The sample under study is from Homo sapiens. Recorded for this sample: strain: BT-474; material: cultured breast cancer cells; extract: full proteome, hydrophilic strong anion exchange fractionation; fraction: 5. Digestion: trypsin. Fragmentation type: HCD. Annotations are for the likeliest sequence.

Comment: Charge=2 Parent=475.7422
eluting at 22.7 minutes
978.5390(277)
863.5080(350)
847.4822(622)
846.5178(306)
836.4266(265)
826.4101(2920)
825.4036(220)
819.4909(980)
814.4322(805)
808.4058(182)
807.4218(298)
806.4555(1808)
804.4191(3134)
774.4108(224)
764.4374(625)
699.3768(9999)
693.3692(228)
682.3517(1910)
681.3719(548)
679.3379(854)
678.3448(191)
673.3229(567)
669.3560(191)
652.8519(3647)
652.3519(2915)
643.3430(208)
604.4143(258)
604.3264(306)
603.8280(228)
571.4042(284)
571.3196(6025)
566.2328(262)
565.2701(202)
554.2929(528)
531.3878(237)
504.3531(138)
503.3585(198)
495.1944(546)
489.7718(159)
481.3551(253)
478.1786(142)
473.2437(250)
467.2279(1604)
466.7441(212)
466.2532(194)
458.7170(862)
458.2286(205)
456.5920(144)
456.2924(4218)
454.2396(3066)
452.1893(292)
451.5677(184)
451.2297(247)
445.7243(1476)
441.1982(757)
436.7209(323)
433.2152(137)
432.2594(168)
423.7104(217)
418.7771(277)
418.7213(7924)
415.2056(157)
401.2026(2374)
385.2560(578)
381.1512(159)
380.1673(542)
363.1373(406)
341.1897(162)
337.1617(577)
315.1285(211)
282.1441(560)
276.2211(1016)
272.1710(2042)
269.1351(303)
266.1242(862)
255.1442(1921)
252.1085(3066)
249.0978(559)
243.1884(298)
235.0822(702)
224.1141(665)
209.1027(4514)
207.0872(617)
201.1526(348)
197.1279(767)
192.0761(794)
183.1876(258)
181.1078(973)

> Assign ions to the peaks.
272.1710 (y2 +PR), 385.2560 (y3 +L), 456.2924 (y4 +A), 571.3196 (y5 +D), 699.3768 (y6 +Q), 418.7213 (y7++ +H), 252.1085 (b2 +[Carbamyl]-AH), 380.1673 (b3 +Q), 495.1944 (b4 +D), 566.2328 (b5 +A), 255.1442 (y2-NH3), 554.2929 (y5-NH3), 681.3719 (y6-H2O), 682.3517 (y6-NH3), 341.1897 (y6-H2O++), 363.1373 (b3-NH3), 224.1141 (a2), 467.2279 (p-NH3++), 266.1242 (int. HQ), 315.1285 (int. QDA), 381.1512 (int. HQD), 452.1893 (int. HQDA)

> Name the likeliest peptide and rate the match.
[Carbamyl]-AHQDALPR
Probability: 99%
Lower-ranked matches: none

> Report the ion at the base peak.
The ion y6 accounts for m/z 699.3768: the last 6 residues (QDALPR), charge 1+.

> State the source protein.
Carnitine O-acetyltransferase (CRAT, P43155), residues 30 to 37.

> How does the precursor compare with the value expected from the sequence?
The m/z calculates to 475.7438, so the error is -3.3 ppm.

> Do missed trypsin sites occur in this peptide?
No, none.